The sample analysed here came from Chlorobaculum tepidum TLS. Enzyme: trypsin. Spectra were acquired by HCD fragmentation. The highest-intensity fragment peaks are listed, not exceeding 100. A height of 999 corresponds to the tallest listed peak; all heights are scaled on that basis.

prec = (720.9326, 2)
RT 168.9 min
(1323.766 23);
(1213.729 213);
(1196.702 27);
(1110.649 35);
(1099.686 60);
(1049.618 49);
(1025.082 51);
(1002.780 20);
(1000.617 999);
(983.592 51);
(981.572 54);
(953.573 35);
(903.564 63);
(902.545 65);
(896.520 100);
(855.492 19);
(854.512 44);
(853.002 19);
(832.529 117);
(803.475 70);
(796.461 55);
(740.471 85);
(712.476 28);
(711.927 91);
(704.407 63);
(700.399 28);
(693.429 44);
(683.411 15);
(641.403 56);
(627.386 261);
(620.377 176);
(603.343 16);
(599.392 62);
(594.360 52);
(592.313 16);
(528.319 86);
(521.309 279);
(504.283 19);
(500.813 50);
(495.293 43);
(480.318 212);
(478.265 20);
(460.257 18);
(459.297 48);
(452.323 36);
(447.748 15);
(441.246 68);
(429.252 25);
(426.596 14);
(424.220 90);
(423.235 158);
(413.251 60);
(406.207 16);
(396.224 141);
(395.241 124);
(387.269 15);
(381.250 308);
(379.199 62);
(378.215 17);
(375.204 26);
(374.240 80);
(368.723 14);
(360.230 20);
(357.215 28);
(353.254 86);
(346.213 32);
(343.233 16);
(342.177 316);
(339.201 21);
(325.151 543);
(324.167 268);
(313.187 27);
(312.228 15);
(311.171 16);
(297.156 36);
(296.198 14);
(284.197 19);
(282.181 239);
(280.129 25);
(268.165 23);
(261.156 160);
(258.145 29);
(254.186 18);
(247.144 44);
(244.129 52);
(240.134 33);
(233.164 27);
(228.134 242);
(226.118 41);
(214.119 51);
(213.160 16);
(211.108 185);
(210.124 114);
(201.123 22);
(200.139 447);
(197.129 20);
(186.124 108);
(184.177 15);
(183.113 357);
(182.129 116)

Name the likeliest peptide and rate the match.
QVNVPALVVFLNK
Estimated confidence: 99%

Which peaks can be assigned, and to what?
y2 261.156, y3 374.240, y4 521.309, y5 620.377, y6 2+ 360.230, y7 832.529, y8 903.564, y9 1000.617, y9 2+ 500.813, y10 1099.686, y11 1213.729, b2 228.134, b3 342.177, b4 441.246, y2-NH3 244.129, y3-NH3 357.215, y4-NH3 504.283, y9-NH3 983.592, y11-NH3 1196.702, b2-H2O 210.124, b2-NH3 211.108, b3-H2O 324.167, b3-NH3 325.151, b4-H2O 423.235, b4-NH3 424.220, b6-NH3 592.313, b7-H2O 704.407, b8-H2O 803.475, b9-H2O 902.545, b10-H2O 1049.618, a2 200.139, a4 413.251, prec-H2O 2+ 711.927, internal VN-CO 186.124, internal VP 197.129, internal LV 213.160, internal VN 214.119, internal VF 247.144, internal VPA 268.165, internal PAL 282.181, internal ALV 284.197, internal NVP 311.171, internal LVV 312.228, internal VNV 313.187, internal VVF 346.213, internal FLN 375.204, internal VPAL 381.250, internal LVVF 459.297, internal PALVV 480.318, internal PALVVF 627.386

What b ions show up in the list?
b2, b3 and b4.

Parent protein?
Elongation factor Tu (tuf, Q8KAH0), residues 125 to 137.